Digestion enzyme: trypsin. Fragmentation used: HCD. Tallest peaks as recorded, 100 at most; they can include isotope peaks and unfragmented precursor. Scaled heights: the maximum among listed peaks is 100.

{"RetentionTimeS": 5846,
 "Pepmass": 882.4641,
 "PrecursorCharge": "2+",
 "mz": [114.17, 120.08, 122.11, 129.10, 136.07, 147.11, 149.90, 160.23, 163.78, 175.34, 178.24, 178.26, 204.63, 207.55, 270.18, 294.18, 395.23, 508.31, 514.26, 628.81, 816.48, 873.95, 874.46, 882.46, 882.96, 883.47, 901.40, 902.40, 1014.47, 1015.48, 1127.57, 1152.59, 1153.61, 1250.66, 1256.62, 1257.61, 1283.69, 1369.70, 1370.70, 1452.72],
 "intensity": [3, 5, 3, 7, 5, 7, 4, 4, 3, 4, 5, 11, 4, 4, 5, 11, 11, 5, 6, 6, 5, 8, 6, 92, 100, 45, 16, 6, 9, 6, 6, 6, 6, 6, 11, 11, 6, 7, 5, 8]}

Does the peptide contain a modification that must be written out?
No.

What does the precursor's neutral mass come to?
1762.914 Da, obtained as 2 × (m/z − 1.00728).

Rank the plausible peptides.
#1 IREDSANDLLELTFK	secure

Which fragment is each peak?
120.08,imm(F)
129.10,y1-H2O
147.11,y1
294.18,y2
395.23,y3
508.31,y4
514.26,b4
628.81,b11²⁺
873.95,precursor-NH3²⁺
882.46,precursor²⁺
882.96,precursor²⁺ 13C
883.47,precursor²⁺ 13C2
901.40,b8
902.40,b8 13C
1014.47,b9
1127.57,b10
1250.66,y11
1256.62,b11
1257.61,b11 13C
1369.70,b12
1370.70,b12 13C
1452.72,b13-H2O

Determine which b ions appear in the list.
b4, b8, b9, b10, b11 and b12.